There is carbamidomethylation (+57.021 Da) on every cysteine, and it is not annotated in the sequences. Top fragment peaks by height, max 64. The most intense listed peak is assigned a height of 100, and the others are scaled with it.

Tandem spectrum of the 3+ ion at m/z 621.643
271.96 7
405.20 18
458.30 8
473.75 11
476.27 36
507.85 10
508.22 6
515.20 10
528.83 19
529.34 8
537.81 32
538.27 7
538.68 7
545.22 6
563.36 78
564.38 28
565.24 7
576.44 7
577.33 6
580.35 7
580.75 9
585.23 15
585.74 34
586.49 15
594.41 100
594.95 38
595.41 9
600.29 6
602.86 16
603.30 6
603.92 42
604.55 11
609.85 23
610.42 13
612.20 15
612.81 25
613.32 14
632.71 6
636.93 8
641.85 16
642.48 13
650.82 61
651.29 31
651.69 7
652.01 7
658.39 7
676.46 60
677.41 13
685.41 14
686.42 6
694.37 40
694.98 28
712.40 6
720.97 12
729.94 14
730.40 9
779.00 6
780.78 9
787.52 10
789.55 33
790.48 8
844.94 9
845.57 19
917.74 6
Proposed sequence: SSDPKSQDTQLLSATER
Probability correct: 99%
Competing matches: n/a
Bond coverage: 9 of 16; Stretches of unproven order: S1-D3, P4-Q7, D8-T9, E16-R17
Assignments:
405.20 → y3
476.27 → y4
563.36 → y5
676.46 → y6
789.55 → y7
787.52 → y14²⁺
730.40 → b7
473.75 → b9²⁺
537.81 → b10²⁺
594.41 → b11²⁺
650.82 → b12²⁺
694.37 → b13²⁺
780.78 → b15²⁺
458.30 → y4-H2O
658.39 → y6-H2O
712.40 → b7-H2O
528.83 → b10-H2O²⁺
641.85 → b12-H2O²⁺
685.41 → b13-H2O²⁺
720.97 → b14-H2O²⁺
729.94 → b14²⁺ or y13-H2O²⁺
844.94 → b16²⁺ or y15²⁺
564.38 → y5+i
677.41 → y6+i
790.48 → y7+i

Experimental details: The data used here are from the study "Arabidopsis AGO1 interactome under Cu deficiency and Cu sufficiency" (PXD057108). The origin of the sample is Arabidopsis thaliana. Conditions of this sample: strain: Col-0; material: seedlings; time: 12 days growth; extract: Strep-Tactin affinity purification of TST-AGO1 complexes. The sample was digested using trypsin. The instrument was Orbitrap Fusion, and the fragmentation method was CID. MS2 resolution: low (0.5 m/z tolerance).